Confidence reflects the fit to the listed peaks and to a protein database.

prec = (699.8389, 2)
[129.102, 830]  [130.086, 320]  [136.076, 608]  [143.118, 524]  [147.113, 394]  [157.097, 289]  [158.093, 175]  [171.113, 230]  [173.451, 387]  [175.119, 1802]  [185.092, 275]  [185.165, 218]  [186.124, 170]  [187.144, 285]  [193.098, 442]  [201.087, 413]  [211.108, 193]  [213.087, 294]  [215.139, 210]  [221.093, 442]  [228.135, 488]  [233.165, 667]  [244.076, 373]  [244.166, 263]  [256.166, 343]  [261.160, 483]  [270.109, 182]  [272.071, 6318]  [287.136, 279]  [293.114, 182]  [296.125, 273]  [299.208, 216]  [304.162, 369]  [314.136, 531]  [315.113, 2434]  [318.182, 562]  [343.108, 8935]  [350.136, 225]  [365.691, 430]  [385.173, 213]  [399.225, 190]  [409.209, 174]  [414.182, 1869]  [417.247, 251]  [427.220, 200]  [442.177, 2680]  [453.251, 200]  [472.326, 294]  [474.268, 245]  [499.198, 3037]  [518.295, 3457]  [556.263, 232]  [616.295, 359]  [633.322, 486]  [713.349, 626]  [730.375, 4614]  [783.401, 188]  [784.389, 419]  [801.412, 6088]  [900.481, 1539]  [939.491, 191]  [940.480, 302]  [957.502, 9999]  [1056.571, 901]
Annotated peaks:
- 175.119: y1+
- 304.162: y2+
- 417.247: y3+
- 518.295: y4+
- 633.322: y5+
- 730.375: y6+
- 801.412: y7+
- 900.481: y8+
- 957.502: y9+
- 1056.571: y10+
- 272.071: b3+
- 343.108: b4+
- 442.177: b5+
- 499.198: b6+
- 158.093: y1-NH3+
- 287.136: y2-NH3+
- 616.295: y5-NH3+
- 713.349: y6-NH3+
- 783.401: y7-H2O+
- 784.389: y7-NH3+
- 939.491: y9-H2O+
- 940.480: y9-NH3+
- 244.076: a3+
- 315.113: a4+
- 414.182: a5+
- 129.102: int VG-CO
- 143.118: int AV-CO
- 157.097: int VG
- 171.113: int AV
- 185.092: int PD-CO
- 187.144: int TI-CO
- 213.087: int PD
- 215.139: int TI
- 228.135: int AVG
- 256.166: int VGV
- 296.125: int PDT-H2O
- 314.136: int PDT
- 385.173: int APDT
- 427.220: int PDTI
- 556.263: int PDTIE
Assignment: C(pyrocam)GAAVGVAPDTIER
Confidence: 0.70

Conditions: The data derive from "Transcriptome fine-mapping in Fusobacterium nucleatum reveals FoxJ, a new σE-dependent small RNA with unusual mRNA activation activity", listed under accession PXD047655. Source species: Fusobacterium nucleatum subsp. nucleatum ATCC 23726. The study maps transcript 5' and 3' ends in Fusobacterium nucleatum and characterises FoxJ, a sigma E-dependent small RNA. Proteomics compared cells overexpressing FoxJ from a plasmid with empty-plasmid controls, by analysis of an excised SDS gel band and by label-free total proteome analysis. Recorded for this sample: strain: ATCC 23726; material: cells; genome: NZ_CP028109.1. The protease used was trypsin. Fragmentation by HCD; spectra measured on Orbitrap Fusion.